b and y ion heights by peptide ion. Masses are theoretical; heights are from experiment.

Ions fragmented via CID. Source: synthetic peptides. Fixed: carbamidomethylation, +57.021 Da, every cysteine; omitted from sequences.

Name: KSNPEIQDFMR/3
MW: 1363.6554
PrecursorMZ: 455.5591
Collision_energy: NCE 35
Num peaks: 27
165.592 24 b3++
175.119 202 y1
214.119 24 b4++
216.134 36 b2
227.118 95 y3++
278.640 214 b5++
284.631 95 y4++
306.159 166 y2
330.177 178 b3
335.182 642 b6++
348.660 452 y5++
399.211 773 b7++
405.202 357 y6++
427.230 404 b4
469.724 48 y7++
518.250 333 y8++
530.259 166 b9++
556.273 797 b5
568.255 999 y4
575.271 48 y9++
595.779 95 b10++
618.788 166 y10++
669.357 404 b6
696.313 547 y5
797.415 59 b7
809.397 95 y6
912.442 12 b8

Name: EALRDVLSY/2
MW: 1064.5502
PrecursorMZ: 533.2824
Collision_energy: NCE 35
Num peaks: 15
182.081 420 y1
201.087 70 b2
269.113 999 y2
382.197 180 y3
399.229 20 b7++
442.745 250 b8++
470.272 30 b4
481.266 10 y4
585.299 20 b5
596.293 20 y5
684.367 190 b6
752.394 40 y6
797.452 799 b7
865.478 40 y7
884.484 430 b8

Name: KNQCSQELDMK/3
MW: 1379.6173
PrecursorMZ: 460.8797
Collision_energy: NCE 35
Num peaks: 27
147.113 48 y1
243.145 59 b2
253.636 24 y4++
266.121 71 b4++
278.153 285 y2
309.637 178 b5++
318.157 155 y5++
371.204 119 b3
373.666 476 b6++
382.186 119 y6++
393.180 345 y3
425.702 226 y7++
438.187 666 b7++
494.729 131 b8++
505.718 95 y8++
506.264 619 y4
531.234 202 b4
552.243 369 b9++
569.747 83 y9++
617.763 155 b10++
618.266 214 b5
626.768 83 y10++
635.307 999 y5
746.325 166 b6
763.365 190 y6
850.398 48 y7
875.368 36 b7

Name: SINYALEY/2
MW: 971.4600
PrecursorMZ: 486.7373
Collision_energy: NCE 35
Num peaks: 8
182.081 370 y1
201.123 390 b2
311.124 60 y2
478.230 230 b4
495.245 20 y4
662.351 90 b6
772.351 999 y6
791.393 400 b7